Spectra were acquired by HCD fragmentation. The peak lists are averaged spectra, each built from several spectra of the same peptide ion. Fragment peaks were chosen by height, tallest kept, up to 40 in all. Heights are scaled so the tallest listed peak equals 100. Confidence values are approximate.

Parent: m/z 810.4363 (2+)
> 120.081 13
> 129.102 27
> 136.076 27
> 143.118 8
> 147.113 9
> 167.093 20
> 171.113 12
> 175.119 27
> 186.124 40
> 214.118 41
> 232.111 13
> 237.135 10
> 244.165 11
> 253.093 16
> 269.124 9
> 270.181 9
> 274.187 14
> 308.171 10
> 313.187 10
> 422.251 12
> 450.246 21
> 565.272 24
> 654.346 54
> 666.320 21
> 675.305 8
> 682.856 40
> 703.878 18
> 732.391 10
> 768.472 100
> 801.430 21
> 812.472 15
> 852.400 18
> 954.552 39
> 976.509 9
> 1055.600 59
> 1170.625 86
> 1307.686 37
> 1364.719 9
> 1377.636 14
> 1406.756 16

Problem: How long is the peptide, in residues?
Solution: 14 residues long.

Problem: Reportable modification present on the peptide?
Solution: Yes, report carbamidomethylation on the N-terminus.

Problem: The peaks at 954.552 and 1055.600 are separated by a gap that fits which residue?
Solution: The gap comes to 101.048. The residue that fits is threonine (T), residue mass 101.048.

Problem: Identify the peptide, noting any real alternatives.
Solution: [Carbamidomethyl]-GVVHDTWPQALIAR
Reliability: confident
Runners-up: none in contention

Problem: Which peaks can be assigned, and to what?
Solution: y1 at 175.12 | a2 at 186.12 | b2 at 214.12 | int. VH at 237.14 | int. HD at 253.09 | b3 at 313.19 | a4 at 422.25 | b4 at 450.25 | b5 at 565.27 | y11++ at 654.35 | b6 at 666.32 | y12++ at 703.88 | y7 at 768.47 | prec-H2O++ at 801.43 | b7 at 852.40 | y8 at 954.55 | y9 at 1055.60 | y10 at 1170.63 | y11 at 1307.69 | y12 at 1406.76

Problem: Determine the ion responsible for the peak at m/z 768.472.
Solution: Ion y7 is the peak at m/z 768.472: the last 7 residues (PQALIAR), charge 1+.

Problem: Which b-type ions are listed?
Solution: b2, b3, b4, b5, b6 and b7.

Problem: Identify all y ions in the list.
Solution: y1, y7, y8, y9, y10, y11 and y12.